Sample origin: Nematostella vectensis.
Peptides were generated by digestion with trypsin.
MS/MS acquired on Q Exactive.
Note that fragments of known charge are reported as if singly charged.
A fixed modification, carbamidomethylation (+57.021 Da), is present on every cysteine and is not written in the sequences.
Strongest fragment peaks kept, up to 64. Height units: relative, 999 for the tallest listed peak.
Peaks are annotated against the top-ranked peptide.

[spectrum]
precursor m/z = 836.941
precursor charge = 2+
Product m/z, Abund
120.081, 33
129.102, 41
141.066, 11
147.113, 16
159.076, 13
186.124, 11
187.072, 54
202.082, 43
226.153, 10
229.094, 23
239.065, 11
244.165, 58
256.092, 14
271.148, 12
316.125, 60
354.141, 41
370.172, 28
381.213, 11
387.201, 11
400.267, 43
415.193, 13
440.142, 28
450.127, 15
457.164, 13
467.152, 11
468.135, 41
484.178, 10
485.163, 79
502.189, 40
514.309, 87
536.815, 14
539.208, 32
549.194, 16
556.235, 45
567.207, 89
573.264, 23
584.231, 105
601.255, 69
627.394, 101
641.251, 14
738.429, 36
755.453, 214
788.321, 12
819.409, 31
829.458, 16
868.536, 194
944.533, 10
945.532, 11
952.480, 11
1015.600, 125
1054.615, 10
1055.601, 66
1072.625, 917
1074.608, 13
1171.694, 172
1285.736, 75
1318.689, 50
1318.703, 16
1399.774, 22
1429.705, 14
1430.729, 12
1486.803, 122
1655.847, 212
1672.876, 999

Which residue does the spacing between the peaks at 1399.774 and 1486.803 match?
Observed difference: 87.029. Matching residue: serine (S). Residue mass: 87.032.

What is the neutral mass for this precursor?
The neutral mass is 1671.867 Da, from (m/z − 1.00728) × 2.

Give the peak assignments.
1672.876: parent | 1072.625: y9 | 755.453: y6 | 868.536: y7 | 1171.694: y10 | 1015.600: y8 | 1486.803: y13 | 584.231: b6-NH3 | 627.394: y5 | 514.309: y4 | 485.163: b5-NH3 | 1285.736: y11 | 601.255: b6 | 1055.601: y9-NH3 | 316.125: internal-SNN | 244.165: y2 | 187.072: b2 | 202.082: internal-SN | 400.267: y3 | 129.102: y1-H2O | 502.189: b5 | 738.429: y6-NH3 | 120.081: Imm-F | 229.094: internal-NN | 573.264: a6 | 1399.774: y12 | 147.113: y1 | 641.251: b7-NH3 | 256.092: b3-H2O | 1429.705: b13 | 536.815: y9^2+ | 159.076: a2 | 415.193: internal-SNNV | 788.321: b8-NH3 | 484.178: b5-H2O | 226.153: y2-H2O

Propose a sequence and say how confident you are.
  GESNNVGFIQLNRPK | confident